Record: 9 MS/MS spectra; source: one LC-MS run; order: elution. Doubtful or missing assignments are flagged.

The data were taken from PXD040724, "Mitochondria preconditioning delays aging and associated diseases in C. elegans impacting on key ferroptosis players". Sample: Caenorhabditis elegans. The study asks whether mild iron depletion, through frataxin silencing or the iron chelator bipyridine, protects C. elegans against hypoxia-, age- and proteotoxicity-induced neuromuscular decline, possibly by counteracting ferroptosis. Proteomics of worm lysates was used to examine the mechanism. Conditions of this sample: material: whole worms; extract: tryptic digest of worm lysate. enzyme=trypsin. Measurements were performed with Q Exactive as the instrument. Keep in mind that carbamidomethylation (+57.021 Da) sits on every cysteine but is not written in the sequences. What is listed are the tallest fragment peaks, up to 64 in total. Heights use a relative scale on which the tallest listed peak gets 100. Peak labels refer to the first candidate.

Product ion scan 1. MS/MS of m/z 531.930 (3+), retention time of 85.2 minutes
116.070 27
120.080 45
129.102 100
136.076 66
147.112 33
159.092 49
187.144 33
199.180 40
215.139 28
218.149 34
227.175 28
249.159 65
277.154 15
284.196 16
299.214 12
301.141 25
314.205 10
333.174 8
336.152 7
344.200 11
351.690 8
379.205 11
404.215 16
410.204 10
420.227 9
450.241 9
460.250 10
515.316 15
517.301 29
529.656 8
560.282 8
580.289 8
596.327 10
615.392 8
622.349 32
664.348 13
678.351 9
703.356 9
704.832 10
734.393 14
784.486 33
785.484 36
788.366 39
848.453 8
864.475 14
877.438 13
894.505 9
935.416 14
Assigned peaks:
y1 147.11
y2 218.15
y3 333.17
y4 404.22
y5 517.30
y8 877.44
y1-H2O 129.10
imm Y 136.08
imm W 159.09
Sequences that fit:
1. STYNHLSSWLADAK as its M+1 isotope 85%

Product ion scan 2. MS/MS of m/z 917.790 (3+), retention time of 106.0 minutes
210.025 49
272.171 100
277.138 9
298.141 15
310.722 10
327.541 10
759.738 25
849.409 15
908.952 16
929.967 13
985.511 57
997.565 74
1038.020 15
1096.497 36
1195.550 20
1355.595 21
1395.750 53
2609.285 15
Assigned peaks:
y10 997.57
y14 1395.75
b9 1096.50
b11 1355.60
internal-PAE 298.14
Sequences that fit:
1. QLHNTQWGMVCPAETPEGQAVGLVK as its M+1 isotope 60%

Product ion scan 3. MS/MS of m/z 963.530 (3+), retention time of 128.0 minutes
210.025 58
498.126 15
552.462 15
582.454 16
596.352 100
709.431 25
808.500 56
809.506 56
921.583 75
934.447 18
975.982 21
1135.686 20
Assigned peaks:
y6 596.35
y7 709.43
y8 808.50
y9 921.58
y11 1135.69
b18^2+ 934.45
y8 isotope 809.51
Sequences that fit:
1. VTAHTGPKELYAAVENADVIVIPAGVPR as its M+1 isotope 60%

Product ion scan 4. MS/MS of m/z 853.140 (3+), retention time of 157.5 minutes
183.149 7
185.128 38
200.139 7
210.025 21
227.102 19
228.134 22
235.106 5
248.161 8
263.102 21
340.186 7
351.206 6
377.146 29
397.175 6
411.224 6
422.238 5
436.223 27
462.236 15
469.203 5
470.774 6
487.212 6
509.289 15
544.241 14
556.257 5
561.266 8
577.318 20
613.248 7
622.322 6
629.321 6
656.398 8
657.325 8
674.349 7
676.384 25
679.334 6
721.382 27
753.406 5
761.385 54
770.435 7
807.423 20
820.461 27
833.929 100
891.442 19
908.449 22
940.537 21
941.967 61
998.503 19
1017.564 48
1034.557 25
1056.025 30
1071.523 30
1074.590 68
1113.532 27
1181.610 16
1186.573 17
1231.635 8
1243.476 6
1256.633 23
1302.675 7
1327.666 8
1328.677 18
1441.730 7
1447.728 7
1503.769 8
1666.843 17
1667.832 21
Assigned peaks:
y5 577.32
y6 676.38
y7 807.42
y9 1017.56
y9^2+ 509.29
y10 1074.59
y12 1302.68
y15 1503.77
b6 656.40
b7 770.44
b9 940.54
b9^2+ 470.77
b7-NH3 753.41
internal-GIG 228.13
Sequences that fit:
1. KITDVVNIGIGGSDLGPLMVTESLK as its M+1 isotope 90%

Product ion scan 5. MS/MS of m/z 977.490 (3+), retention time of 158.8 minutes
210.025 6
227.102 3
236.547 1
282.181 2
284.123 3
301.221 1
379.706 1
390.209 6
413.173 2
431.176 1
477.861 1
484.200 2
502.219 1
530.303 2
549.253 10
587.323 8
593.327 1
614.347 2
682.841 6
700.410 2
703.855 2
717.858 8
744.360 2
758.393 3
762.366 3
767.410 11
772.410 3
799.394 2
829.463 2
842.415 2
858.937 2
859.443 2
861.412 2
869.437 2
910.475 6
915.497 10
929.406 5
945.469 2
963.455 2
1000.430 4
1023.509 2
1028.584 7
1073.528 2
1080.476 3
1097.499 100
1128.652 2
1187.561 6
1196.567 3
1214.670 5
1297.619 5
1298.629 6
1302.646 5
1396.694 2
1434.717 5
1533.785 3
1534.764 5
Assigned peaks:
y3 390.21
y7 929.41
y9 1097.50
y9^2+ 549.25
y10 1196.57
y11 1297.62
y12 1396.69
b4 431.18
b5 502.22
b7 762.37
b14 1434.72
b14^2+ 717.86
b15 1533.79
y9-NH3 1080.48
b3-H2O 284.12
b5-H2O 484.20
b7-H2O 744.36
b15-H2O^2+ 758.39
b17-NH3^2+ 858.94
b17-NH3^2+ isotope 859.44
y11 isotope 1298.63
Sequences that fit:
1. ETAEAFLGTTVKDAVVTVPAYFNDSQR as its M+1 isotope 90%

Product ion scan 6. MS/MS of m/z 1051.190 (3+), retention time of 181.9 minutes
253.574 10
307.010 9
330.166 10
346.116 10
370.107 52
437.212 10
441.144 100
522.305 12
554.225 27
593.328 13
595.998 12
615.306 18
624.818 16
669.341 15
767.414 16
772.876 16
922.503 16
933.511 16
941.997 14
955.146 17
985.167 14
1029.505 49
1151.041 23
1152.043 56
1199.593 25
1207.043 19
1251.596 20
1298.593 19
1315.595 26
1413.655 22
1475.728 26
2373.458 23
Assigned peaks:
y6 767.41
y8 1029.51
y10 1199.59
b14 1475.73
y22-NH3^2+ 1251.60
b6-NH3 615.31
b15-H2O^2+ 772.88
internal-SIE 330.17
Sequences that fit:
1. RTLSSSSQASIEIDSLFEGIDFYTNITR as its M+1 isotope 50%
2. RTLSSSSQ(deam)ASIEIDSLFEGIDFYTNITR 10%

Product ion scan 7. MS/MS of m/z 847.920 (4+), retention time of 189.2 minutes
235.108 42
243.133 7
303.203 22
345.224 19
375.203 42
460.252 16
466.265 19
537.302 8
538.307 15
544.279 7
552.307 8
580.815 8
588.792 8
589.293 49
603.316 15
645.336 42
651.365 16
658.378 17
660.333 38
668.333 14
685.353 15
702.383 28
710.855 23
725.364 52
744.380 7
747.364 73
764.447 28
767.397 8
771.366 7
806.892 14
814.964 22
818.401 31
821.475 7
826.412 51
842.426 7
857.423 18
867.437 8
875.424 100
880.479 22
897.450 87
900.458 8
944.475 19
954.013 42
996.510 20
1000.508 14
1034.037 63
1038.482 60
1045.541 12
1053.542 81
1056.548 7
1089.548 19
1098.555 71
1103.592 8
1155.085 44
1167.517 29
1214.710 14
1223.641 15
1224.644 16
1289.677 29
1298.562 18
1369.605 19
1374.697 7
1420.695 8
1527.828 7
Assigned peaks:
y3 345.22
y4 460.25
y5 589.29
y6 660.33
y7 747.36
y8 818.40
y9 875.42
y10 1038.48
y11 1167.52
y12 1298.56
y13 1369.61
b6 651.37
b7 764.45
b8 821.48
b11 1103.59
b11^2+ 552.31
b12^2+ 580.82
b13 1289.68
b13^2+ 645.34
b14 1420.70
b14^2+ 710.86
b15^2+ 767.40
b17^2+ 867.44
b21^2+ 1045.54
y9-H2O 857.42
b19-H2O^2+ 944.48
Sequences that fit:
1. MLGVHIIGPNAGEMIAEATLAMEYGASAEDVAR as its M+1 isotope 99%

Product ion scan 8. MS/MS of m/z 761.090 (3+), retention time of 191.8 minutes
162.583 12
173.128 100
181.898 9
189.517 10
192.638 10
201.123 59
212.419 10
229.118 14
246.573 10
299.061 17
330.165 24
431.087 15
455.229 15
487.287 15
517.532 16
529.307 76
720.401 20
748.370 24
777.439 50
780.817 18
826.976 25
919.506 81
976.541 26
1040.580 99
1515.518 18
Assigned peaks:
y5 529.31
y13^2+ 720.40
y17^2+ 919.51
y19^2+ 1040.58
b2 201.12
b3 330.17
a2 173.13
internal-VE 229.12
Sequences that fit:
1. TVEIADVIIQVLDARDPLGSR as its M+1 isotope 90%

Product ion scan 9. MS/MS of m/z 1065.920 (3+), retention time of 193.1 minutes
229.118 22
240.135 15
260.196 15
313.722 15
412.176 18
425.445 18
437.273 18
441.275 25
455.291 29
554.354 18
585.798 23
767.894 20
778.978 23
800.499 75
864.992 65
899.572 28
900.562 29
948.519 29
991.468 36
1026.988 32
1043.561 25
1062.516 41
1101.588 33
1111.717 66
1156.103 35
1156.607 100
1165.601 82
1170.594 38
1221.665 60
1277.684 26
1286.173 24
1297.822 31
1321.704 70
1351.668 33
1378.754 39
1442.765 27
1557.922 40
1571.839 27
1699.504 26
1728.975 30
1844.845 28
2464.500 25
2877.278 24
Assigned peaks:
y7 800.50
y8 899.57
y10 1111.72
y12 1297.82
y15^2+ 778.98
y17 1728.98
y17^2+ 864.99
y20^2+ 1043.56
y22^2+ 1165.60
y24^2+ 1286.17
y25^2+ 1321.70
y27^2+ 1442.77
b4 441.28
b5 554.35
y22-H2O^2+ 1156.61
y24-NH3^2+ 1277.68
b12-NH3 1351.67
internal-VE 229.12
Sequences that fit:
1. VLVELAQLQ(deam)DEEVGDGTTSVVIVAAELLKR 45%
2. VLVELAQ(deam)LQDEEVGDGTTSVVIVAAELLKR 30%